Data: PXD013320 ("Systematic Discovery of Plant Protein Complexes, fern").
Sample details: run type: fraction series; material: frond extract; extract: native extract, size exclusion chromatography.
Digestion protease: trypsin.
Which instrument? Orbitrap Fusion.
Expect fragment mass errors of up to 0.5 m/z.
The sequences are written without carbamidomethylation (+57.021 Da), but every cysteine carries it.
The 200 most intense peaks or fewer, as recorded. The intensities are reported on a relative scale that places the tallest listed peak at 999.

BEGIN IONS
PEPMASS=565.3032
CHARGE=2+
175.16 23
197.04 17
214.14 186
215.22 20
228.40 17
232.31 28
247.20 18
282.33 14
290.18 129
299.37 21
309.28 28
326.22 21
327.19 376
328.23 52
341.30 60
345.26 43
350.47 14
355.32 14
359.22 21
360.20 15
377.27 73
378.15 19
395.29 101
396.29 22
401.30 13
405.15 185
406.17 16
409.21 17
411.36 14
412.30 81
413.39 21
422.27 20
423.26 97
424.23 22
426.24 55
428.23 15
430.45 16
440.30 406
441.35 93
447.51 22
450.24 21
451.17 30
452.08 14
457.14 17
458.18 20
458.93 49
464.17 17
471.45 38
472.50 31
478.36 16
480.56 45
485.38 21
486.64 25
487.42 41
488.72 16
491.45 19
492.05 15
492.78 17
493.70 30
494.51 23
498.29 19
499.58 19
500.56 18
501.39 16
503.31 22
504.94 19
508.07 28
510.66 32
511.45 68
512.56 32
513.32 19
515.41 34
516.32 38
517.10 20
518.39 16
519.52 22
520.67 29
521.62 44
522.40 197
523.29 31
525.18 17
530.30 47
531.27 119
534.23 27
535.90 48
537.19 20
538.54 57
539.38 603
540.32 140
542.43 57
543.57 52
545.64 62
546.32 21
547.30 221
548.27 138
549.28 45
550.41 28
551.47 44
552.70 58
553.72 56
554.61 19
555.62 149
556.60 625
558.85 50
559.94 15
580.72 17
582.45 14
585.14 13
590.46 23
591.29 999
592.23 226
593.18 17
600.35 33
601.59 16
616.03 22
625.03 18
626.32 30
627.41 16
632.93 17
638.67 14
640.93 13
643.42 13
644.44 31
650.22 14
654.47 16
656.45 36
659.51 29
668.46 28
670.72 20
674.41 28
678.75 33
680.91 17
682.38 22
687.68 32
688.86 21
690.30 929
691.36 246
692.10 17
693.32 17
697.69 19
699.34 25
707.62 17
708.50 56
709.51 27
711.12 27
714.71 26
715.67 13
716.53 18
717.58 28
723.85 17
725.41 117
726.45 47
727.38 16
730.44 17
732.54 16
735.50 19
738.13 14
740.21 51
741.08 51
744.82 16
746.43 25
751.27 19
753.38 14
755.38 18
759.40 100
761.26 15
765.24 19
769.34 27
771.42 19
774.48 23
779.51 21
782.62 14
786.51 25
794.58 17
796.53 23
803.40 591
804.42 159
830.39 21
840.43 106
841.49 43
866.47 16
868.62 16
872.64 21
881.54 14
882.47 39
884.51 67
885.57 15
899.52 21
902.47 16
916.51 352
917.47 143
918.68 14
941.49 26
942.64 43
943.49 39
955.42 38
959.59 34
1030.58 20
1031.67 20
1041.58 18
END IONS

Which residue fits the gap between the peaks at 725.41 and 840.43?
The gap comes to 115.02. The residue that fits is aspartate (D), residue mass 115.03.

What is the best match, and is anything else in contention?
1. VNLLVWDDR (firm)

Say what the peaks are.
175.16: y(1); 214.14: b(2); 290.18: y(2); 309.28: b(3)-H2O; 327.19: b(3); 405.15: y(3); 406.17: y(3) isotope; 412.30: a(4); 422.27: b(4)-H2O; 423.26: b(4)-NH3; 424.23: b(4)-NH3 isotope; 440.30: b(4); 441.35: b(4) isotope; 522.40: b(5)-NH3; 523.29: b(5)-NH3 isotope; 539.38: b(5); 540.32: b(5) isotope; 556.60: p-H2O++; 591.29: y(4); 592.23: y(4) isotope; 690.30: y(5); 691.36: y(5) isotope; 725.41: b(6); 726.45: b(6) isotope; 803.40: y(6); 804.42: y(6) isotope; 840.43: b(7); 841.49: b(7) isotope; 916.51: y(7); 917.47: y(7) isotope; 955.42: b(8); 1030.58: y(8)

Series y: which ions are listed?
y1, y2, y3, y4, y5, y6, y7 and y8.

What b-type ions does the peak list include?
b2, b3, b4, b5, b6, b7 and b8.

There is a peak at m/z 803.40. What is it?
m/z 803.40 is labelled y(6), which refers to the last 6 residues (LVWDDR), charge 1+.